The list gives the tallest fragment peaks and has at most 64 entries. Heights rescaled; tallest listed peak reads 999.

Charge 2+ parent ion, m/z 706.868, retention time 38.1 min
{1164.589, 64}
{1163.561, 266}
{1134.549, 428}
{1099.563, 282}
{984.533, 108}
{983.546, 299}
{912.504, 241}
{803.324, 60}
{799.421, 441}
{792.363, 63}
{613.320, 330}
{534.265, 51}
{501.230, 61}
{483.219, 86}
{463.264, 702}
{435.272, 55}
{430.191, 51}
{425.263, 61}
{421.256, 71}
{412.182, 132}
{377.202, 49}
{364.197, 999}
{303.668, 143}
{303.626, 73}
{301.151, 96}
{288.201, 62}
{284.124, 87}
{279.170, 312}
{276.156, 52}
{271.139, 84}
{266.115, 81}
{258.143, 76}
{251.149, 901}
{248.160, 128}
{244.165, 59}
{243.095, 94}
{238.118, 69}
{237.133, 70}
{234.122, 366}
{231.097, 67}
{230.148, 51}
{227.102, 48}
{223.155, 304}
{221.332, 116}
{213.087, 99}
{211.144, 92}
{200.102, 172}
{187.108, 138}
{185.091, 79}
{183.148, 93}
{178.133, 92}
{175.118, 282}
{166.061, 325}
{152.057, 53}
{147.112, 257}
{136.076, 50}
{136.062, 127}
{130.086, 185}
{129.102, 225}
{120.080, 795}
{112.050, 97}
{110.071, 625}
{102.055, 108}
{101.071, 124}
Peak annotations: 110.071 imm. H | 799.421 y6 | 613.320 y5 | 983.546 y8 | 175.118 y1 | 912.504 y7 | 412.182 b4-H2O | 101.071 imm. Q | 102.055 a1 | 213.087 b2-H2O | 301.151 internal TAQ | 284.124 b3-H2O | 483.219 b5-H2O | 271.139 internal AQA | 231.097 b2 | 288.201 y2 | 501.230 b5 | 425.263 y3 | 430.191 b4
Peptide: ETAQAIK[Carboxymethyl]GMHIR, probability 75%
Precursor neutral mass: 1411.721 Da

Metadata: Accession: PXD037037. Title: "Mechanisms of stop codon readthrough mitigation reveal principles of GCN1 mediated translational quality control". Species in the dataset: Caenorhabditis elegans and Homo sapiens. Digest: trypsin. Instrument and fragmentation method: Q Exactive HF, HCD.